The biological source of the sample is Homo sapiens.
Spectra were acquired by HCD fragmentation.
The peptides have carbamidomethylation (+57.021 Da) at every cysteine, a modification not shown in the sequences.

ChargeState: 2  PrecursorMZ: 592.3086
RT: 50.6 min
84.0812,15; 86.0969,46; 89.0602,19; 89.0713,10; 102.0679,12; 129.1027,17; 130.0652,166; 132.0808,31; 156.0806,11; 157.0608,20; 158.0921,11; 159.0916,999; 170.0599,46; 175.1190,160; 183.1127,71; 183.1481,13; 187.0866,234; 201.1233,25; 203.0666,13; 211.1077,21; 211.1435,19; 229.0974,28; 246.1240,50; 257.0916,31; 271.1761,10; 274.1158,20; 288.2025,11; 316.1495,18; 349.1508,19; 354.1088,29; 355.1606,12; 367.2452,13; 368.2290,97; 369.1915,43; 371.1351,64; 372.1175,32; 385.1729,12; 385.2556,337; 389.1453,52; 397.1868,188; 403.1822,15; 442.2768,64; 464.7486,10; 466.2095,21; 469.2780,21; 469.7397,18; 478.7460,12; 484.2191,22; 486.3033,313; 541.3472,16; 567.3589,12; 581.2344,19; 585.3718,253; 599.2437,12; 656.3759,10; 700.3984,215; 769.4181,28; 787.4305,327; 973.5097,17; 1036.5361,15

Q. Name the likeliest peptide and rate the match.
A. (pyro)-QVWSDVTPLR (high, 99%)

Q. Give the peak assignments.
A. 175.1190 (y1), 288.2025 (y2), 385.2556 (y3), 486.3033 (y4), 585.3718 (y5), 700.3984 (y6), 787.4305 (y7), 973.5097 (y8), 211.1077 (b2), 397.1868 (b3), 484.2191 (b4), 599.2437 (b5), 158.0921 (y1-NH3), 271.1761 (y2-NH3), 367.2452 (y3-H2O), 368.2290 (y3-NH3), 469.2780 (y4-NH3), 567.3589 (y5-H2O), 769.4181 (y7-H2O), 478.7460 (y8-NH3^2), 466.2095 (b4-H2O), 581.2344 (b5-H2O), 183.1127 (a2), 369.1915 (a3), 183.1481 (internal PL-CO), 201.1233 (internal VT), 203.0666 (internal SD), 211.1435 (internal PL), 316.1495 (internal DVT), 371.1351 (internal WSD-H2O), 389.1453 (internal WSD), 403.1822 (internal SDVT), 86.0969 (Imm-L/I), 159.0916 (Imm-W)

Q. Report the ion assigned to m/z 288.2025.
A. The peak at m/z 288.2025 belongs to y2, i.e. the last 2 residues (LR), charge 1+.